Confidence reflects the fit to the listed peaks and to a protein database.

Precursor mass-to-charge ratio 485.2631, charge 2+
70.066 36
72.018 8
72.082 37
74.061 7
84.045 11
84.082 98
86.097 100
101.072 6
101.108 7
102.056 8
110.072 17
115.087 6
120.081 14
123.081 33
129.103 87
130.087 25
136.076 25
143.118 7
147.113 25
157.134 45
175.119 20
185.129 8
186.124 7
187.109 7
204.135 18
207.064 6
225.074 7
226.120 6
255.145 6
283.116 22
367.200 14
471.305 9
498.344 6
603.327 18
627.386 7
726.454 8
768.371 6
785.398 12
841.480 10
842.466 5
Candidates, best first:
  ALFRDYGK (prob. 98%)
Modified residues: none
Formula: C45H68N12O12
Mass error: +3.8 ppm
Bonds covered: 4 of 7
From protein: DUF4398 domain-containing protein (NITMOv2_0279, A0A0K2G6Y9)
Neutral mass: 968.512 Da
Order not fixed by the main ion series: A1-L2, F3-D5
Annotated peaks:
  84.082 Imm-K-NH3
  86.097 Imm-L/I
  101.108 Imm-K
  120.081 Imm-F
  129.103 y1-H2O
  130.087 y1-NH3
  136.076 Imm-Y
  147.113 y1
  157.134 a2
  185.129 b2
  186.124 y2-H2O
  187.109 y2-NH3
  204.135 y2
  367.200 y3
  603.327 b5
  768.371 y6-NH3
  785.398 y6

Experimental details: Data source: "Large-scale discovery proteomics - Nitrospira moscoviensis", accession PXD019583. Organism(s): Nitrospira moscoviensis. The sample: strain: M-1; genome: NZ_CP011801.1; material: cells; medium: NOB mineral salts medium with nitrite; setting: membrane bioreactor, steady state; extract: membrane protein fraction (DDM solubilised). Enzymatic digestion was performed using trypsin. Run on Q Exactive.